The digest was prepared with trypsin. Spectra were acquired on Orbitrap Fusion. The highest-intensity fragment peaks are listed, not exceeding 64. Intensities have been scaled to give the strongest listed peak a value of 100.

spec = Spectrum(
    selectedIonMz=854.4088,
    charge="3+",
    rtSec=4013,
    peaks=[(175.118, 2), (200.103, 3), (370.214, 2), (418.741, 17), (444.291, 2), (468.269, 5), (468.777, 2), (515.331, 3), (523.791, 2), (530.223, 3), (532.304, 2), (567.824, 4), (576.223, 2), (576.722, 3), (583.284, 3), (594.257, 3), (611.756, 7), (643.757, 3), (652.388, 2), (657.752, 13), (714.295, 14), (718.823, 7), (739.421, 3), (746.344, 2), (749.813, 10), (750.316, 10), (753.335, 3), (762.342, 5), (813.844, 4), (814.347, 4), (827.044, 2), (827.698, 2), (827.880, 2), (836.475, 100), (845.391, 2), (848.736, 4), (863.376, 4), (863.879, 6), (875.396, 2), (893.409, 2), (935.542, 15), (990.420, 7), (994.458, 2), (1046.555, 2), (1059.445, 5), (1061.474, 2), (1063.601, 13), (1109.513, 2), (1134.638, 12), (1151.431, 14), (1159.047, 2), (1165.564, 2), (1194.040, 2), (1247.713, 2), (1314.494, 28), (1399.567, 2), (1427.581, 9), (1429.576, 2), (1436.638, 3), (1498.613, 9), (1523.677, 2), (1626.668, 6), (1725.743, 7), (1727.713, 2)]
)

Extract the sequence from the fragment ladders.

The uncharged mass of the precursor at m/z 854.4088 (3+) is 2560.205 Da.

In the y series, reading runs from the C-terminus and begins at water plus a proton (19.018):
y1 175.118: +156.100 = R
y? 444.291: +269.173 = a gap (could be L/I + R, in either order)
y? 515.331: +71.040 = A
y? 652.388: +137.057 = H
y? 739.421: +87.033 = S
y? 836.475: +97.054 = P
y? 935.542: +99.067 = V
y? 1063.601: +128.059 = Q
y? 1134.638: +71.037 = A
y? 1247.713: +113.075 = L/I
Last y -> MH+ (whole peptide): 1313.50 = unidentified residues

b series read N-terminus first; origin at a proton (1.007):
b? 583.284: +582.277 = unidentified residues
b? 746.344: +163.060 = Y
b? 875.396: +129.052 = E
b? 990.420: +115.024 = possibly D
b? 1151.431: +161.011 = C(+58.01)
b? 1314.494: +163.063 = Y
b? 1427.581: +113.087 = L/I
b? 1498.613: +71.032 = A
b? 1626.668: +128.055 = Q
b? 1725.743: +99.075 = V

The steps fix <582.277>YE<115.024>C[Carboxymethyl]YLAQVPSHA<269.173>R, where a mass stands for residues that they leave open. Any L could be I.

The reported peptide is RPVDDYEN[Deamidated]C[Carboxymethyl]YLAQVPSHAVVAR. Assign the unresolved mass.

582.277 = RPVDD (calculated 582.276)
115.024 = N[Deamidated] (calculated 115.027)
269.173 = VVA (calculated 269.174)
Its calculated mass is 2560.202 Da, and the precursor gives 2560.205.

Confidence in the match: near certain, 99%
Fragment matches:
- y1, 175.118
- internal-AQ, 200.103
- y7++, 370.214
- y8++, 418.741
- y4, 444.291
- y9++, 468.269
- y5, 515.331
- y10-NH3++, 523.791
- y10++, 532.304
- y11++, 567.824
- b9++, 576.223
- b9++ 13C, 576.722
- b5, 583.284
- y6, 652.388
- b10++, 657.752
- b11++, 714.295
- y7, 739.421
- b6, 746.344
- b12++, 749.813
- b12++ 13C, 750.316
- b13++, 813.844
- b13++ 13C, 814.347
- y8, 836.475
- parent-NH3+++, 848.736
- b14++, 863.376
- b14++ 13C, 863.879
- b7, 875.396
- y9, 935.542
- b8, 990.420
- y10, 1063.601
- y11, 1134.638
- b9, 1151.431
- b21++, 1194.040
- y12, 1247.713
- b10, 1314.494
- b11, 1427.581
- b12, 1498.613
- b13, 1626.668
- b14, 1725.743